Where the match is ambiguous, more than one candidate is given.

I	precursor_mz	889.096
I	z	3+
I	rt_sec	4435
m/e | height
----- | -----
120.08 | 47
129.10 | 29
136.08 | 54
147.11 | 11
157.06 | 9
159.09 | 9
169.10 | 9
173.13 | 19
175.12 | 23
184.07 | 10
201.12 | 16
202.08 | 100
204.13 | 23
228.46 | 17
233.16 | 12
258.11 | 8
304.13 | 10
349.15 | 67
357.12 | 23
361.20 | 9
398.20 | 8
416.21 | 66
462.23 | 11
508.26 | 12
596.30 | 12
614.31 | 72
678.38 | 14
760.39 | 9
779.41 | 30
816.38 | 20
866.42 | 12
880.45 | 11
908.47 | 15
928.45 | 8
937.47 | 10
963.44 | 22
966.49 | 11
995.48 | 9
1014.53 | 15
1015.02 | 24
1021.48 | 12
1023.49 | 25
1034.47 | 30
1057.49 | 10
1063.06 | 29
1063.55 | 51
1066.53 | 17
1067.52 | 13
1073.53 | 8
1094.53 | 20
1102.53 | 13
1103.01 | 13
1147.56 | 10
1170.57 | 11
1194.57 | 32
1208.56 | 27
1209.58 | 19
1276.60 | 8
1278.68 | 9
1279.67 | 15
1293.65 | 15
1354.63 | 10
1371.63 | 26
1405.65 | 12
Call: SNFIYGSYLSKEEIAFSDPTPDGK 99%
Theoretical neutral mass: 2664.2595 Da | Intensity explained: 49% | Bonds covered: 13 of 23 | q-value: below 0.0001 | Protein match: N-acetyltransferase ESCO1 (ESCO1, Q5FWF5) | Protein's organism: Homo sapiens | Measured neutral mass: 2664.266 Da
Identified fragments: y1 = 147.11; y2 = 204.13; y4 = 416.21; y6 = 614.31; y8 = 816.38; y9 = 963.44; y10 = 1034.47; y11 = 1147.56; y12 = 1276.60; y13 = 1405.65; b2 = 202.08; b3 = 349.15; b4 = 462.23; y1-H2O = 129.10; y4-H2O = 398.20; y6-H2O = 596.30; b2-H2O = 184.07; internal LS-CO = 173.13; internal LS = 201.12; F immonium = 120.08; Y immonium = 136.08

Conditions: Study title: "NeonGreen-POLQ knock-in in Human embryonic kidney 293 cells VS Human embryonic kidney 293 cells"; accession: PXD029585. The sample originates from Homo sapiens. Recorded for this sample: strain: HEK-293T; material: nuclear extract; extract: mNeonGreen-Trap immunoprecipitation. Proteins were proteolysed with trypsin. Instrument: Orbitrap Exploris 480, HCD.